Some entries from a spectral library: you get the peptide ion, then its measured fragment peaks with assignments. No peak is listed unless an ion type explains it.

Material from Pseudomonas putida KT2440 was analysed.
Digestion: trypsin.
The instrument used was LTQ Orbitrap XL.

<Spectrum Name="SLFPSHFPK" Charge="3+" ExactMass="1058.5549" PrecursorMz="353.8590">
<mz>120.081 173.128 86.097 356.692 84.081 129.102 110.071 615.326 712.378 201.123 244.165 469.216 147.113</mz>
<relInt>100 77 45 25 11 11 7 6 6 6 4 2 2</relInt>
<assignment>"imm. F" "a2" "imm. L/I" "y6++" "imm. K-NH3" "y1-H2O" "imm. H" "y5" "y6" "b2" "y2" "internal FPSH" "y1"</assignment>
</Spectrum>
Posterior probability: 0.99

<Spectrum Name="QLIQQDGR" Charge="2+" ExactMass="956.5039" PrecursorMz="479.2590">
<mz>86.097 470.252 232.140 716.367 603.281 475.227 214.154 242.150 586.256 101.071 224.138 347.166 175.119</mz>
<relInt>100 55 37 30 28 22 14 14 11 7 7 3 3</relInt>
<assignment>"imm. L/I" "parent-H2O++" "y2" "y6" "y5" "y4" "a2" "b2" "y5-NH3" "a1" "b2-H2O" "y3" "y1"</assignment>
</Spectrum>
Posterior probability: 0.99

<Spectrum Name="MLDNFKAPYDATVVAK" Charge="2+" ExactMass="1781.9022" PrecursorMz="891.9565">
<mz>963.508 1034.548 129.102 820.400 218.149 317.218 675.310 621.270 1162.642 217.136 147.112 588.373 684.312</mz>
<relInt>100 79 53 50 47 44 42 33 33 23 21 6 5</relInt>
<assignment>"y9" "y10" "y1-H2O" "b7" "y2" "y3" "b12-H2O++" "b5" "y11" "a2" "y1" "y6" "b12++"</assignment>
</Spectrum>
Posterior probability: 0.99

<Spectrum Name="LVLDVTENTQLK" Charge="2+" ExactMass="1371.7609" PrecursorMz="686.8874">
<mz>185.164 213.159 1160.615 833.436 1047.530 932.502 441.271 328.186 732.387 173.129 229.117 201.123 129.102 101.071 603.351 147.112</mz>
<relInt>100 72 50 47 37 19 12 10 9 7 7 7 7 5 4 2</relInt>
<assignment>"a2" "b2" "y10" "y7" "y9" "y8" "b4" "internal VLD" "y6" "internal VT-CO" "internal LD" "internal VT" "y1-H2O" "imm. Q" "y5" "y1"</assignment>
</Spectrum>
Posterior probability: 0.99